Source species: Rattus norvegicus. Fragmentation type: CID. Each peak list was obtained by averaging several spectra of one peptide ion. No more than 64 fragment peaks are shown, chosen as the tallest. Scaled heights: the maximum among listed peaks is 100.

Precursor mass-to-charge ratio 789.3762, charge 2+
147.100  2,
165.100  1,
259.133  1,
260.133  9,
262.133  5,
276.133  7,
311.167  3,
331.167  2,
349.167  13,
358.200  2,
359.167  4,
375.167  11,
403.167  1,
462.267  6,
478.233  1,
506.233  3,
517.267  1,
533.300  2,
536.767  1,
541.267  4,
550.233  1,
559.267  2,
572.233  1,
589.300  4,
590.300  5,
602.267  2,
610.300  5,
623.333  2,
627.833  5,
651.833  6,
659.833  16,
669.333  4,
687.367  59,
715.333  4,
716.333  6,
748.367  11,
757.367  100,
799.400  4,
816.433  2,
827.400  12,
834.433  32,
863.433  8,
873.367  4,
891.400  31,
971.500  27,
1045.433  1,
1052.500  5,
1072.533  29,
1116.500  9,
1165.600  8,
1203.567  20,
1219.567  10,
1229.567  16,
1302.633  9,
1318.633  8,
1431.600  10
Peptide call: MQVM[Oxidation]THFPGAISDK [0.75]; alternatively M[Oxidation]QVMTHFPGAISDK [0.25]
Organism: Rattus norvegicus
Peak identities, taking the likeliest candidate: y2 262.133, y3 349.167, y4 462.267, y5 533.300, y6 590.300, y7 687.367, y8 834.433, y9 971.500, y10 1072.533, y10^2 536.767, y11 1219.567, y11^2 610.300, y12 1318.633, y12^2 659.833, b3 359.167, b7 891.400, b9 1045.433, b10 1116.500, b11 1229.567, b13 1431.600, b13^2 716.333, y7-H2O 669.333, y8-H2O 816.433, y13-NH3^2 715.333, b7-H2O 873.367, b10-CH4SO 1052.500, b10-NH3^2 550.233, a3 331.167, precursor-CH4SO^2 757.367, QVM[Oxidation] internal 375.167